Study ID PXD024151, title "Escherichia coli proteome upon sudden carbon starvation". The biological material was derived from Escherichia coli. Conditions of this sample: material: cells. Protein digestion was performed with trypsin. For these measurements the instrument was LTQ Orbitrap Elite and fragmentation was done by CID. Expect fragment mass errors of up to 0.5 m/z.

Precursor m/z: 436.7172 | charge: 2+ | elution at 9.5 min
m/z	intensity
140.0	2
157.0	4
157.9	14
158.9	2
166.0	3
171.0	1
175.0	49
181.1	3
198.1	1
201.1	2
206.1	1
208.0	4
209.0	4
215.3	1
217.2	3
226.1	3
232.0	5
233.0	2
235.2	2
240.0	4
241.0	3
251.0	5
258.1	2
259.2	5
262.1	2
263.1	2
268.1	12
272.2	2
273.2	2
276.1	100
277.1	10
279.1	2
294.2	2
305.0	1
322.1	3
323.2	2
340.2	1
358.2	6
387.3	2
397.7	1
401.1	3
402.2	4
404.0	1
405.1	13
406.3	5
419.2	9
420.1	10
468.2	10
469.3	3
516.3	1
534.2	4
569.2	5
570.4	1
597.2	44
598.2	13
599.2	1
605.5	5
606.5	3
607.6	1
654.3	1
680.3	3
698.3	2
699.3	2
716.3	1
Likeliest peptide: (-17.03)-QRAEETR
Match probability: 99%
PTMs: cyclisation to pyroglutamate on the N-terminus; Bonds covered: 5 of 6; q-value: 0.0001; From protein: Uncharacterized tRNA/rRNA methyltransferase YfiF (yfiF, P0AGJ6); Protein's organism: Escherichia coli; Precursor neutral mass: 871.420 Da; Order taken from the database: Q1-R2
Interpreted peaks:
140.0	2	?
157.0	4	y1-H2O
157.9	14	y1-NH3
158.9	2	?
166.0	3	?
171.0	1	?
175.0	49	y1
181.1	3	?
198.1	1	?
201.1	2	?
206.1	1	?
208.0	4	?
209.0	4	?
215.3	1	?
217.2	3	?
226.1	3	?
232.0	5	?
233.0	2	?
235.2	2	?
240.0	4	a2
241.0	3	?
251.0	5	b2-NH3
258.1	2	y2-H2O
259.2	5	?
262.1	2	?
263.1	2	?
268.1	12	b2
272.2	2	?
273.2	2	?
276.1	100	y2
277.1	10	?
279.1	2	?
294.2	2	?
305.0	1	?
322.1	3	b3-NH3
323.2	2	?
340.2	1	?
358.2	6	?
387.3	2	?
397.7	1	?
401.1	3	?
402.2	4	?
404.0	1	?
405.1	13	y3
406.3	5	?
419.2	9	?
420.1	10	?
468.2	10	b4
469.3	3	b4 isotope
516.3	1	?
534.2	4	y4
569.2	5	a5
570.4	1	?
597.2	44	b5
598.2	13	b5 isotope
599.2	1	?
605.5	5	?
606.5	3	?
607.6	1	?
654.3	1	?
680.3	3	b6-H2O
698.3	2	?
699.3	2	?
716.3	1	?